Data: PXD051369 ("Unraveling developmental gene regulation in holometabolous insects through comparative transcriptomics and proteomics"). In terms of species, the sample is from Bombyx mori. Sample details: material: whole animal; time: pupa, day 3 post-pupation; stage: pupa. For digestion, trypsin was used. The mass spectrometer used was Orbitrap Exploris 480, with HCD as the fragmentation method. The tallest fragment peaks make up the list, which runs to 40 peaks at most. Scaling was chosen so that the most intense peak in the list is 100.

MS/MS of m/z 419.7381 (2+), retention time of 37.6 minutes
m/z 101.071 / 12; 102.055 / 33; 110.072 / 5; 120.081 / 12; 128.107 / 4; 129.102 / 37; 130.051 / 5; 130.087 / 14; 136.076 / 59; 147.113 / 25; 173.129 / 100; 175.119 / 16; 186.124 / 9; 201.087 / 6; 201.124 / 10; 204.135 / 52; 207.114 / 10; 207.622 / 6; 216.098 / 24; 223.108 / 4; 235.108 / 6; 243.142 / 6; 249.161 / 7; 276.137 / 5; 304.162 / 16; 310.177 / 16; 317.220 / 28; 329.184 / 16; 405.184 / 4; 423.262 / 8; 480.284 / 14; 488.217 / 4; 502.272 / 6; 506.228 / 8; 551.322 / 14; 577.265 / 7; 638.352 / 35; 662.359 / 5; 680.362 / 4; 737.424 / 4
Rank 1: TVSQLYK (99%)
Elemental formula: C38H63N9O12; Bond coverage: 6 of 6; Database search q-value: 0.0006; Precursor neutral mass: 837.462 Da; Residues the ladder does not order: none
Marked peaks:
147.113 → y1+
310.177 → y2+
423.262 → y3+
551.322 → y4+
638.352 → y5+
737.424 → y6+
201.124 → b2+
129.102 → y1-H2O+
130.087 → y1-NH3+
173.129 → a2+
216.098 → int SQ
329.184 → int SQL
101.071 → immonium Q
136.076 → immonium Y